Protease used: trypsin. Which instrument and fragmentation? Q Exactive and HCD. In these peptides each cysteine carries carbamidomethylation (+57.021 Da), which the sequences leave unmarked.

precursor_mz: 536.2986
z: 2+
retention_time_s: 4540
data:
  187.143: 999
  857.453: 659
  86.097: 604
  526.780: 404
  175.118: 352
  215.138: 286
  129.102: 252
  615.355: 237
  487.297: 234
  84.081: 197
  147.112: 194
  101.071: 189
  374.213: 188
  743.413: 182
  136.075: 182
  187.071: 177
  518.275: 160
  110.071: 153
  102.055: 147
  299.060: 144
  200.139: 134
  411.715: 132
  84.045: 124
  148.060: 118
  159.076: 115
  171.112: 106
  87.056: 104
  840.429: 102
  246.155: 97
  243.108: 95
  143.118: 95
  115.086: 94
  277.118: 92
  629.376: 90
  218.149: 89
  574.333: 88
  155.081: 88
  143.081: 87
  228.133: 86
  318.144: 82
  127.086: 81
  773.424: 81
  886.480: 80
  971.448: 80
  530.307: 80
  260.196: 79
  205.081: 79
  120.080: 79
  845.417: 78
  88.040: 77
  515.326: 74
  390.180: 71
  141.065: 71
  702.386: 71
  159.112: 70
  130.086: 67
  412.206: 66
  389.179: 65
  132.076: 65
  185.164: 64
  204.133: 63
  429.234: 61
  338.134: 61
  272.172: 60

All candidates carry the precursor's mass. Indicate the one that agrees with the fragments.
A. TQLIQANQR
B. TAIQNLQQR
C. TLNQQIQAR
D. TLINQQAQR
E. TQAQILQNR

C, that is, TLNQQIQAR. Counting the matched b and y ions gives 1 for A, 1 for B, 9 for C, 5 for D and 2 for E.

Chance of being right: 99%
Fragment annotation: 84.045 (Imm-Q-NH3), 86.097 (Imm-L/I), 87.056 (Imm-N), 101.071 (Imm-Q), 175.118 (y1+), 187.143 (a2+), 200.139 (internal-LN-CO), 215.138 (b2+), 228.133 (internal-LN), 243.108 (internal-NQ), 246.155 (y2+), 374.213 (y3+), 429.234 (y7++), 487.297 (y4+), 615.355 (y5+), 743.413 (y6+), 840.429 (y7-NH3+), 857.453 (y7+)